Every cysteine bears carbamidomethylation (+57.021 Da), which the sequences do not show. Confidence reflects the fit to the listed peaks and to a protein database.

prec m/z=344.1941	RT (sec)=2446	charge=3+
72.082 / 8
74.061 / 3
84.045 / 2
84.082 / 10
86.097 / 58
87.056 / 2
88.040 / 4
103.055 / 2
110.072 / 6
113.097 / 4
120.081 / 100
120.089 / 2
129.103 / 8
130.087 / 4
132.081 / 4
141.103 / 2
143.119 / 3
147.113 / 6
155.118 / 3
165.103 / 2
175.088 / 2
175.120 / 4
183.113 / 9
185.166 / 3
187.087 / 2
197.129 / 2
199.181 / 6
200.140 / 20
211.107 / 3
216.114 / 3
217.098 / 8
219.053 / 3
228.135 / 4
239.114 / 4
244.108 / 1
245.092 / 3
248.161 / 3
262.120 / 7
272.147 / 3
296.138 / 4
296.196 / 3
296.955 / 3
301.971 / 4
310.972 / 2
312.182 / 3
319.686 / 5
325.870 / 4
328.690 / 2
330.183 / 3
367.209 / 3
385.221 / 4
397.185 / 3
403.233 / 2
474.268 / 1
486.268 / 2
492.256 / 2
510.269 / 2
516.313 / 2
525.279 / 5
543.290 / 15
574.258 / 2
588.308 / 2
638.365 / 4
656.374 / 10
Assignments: y1(2+) 74.061, K-NH3 immonium 84.082, L/I immonium 86.097, N immonium 87.056, H immonium 110.072, F immonium 120.081, y1-H2O 129.103, y1-NH3 130.087, y1 147.113, int. NI-CO 200.140, int. NI 228.135, int. TH 239.114, b2-H2O 244.108, b2-NH3 245.092, y2 248.161, b2 262.120, y5(2+) 272.147, int. GTH 296.138, y6-H2O(2+) 319.686, y6(2+) 328.690, y3-H2O 367.209, y3 385.221, int. GTHT 397.185, y4 486.268, y5-H2O 525.279, y5 543.290, y6-H2O 638.365, y6 656.374
Proposed peptides:
  FNILGTHTK, probability 99%
Mods: none
Formula: C47H75N13O13
Calculated monoisotopic mass: 1029.5607 Da
Explained intensity: 72%
Protein: Signal transducer and activator of transcription 1-alpha/beta (STAT1, P42224)
Location: 380-388
Organism: Homo sapiens

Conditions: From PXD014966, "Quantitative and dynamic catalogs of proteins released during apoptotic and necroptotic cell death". Sampled organism(s): Homo sapiens. Experimental condition: treatment: vehicle (DMSO); time: 7 h; method: label-free. The protein sample was treated with trypsin for digestion. Ions fragmented via HCD.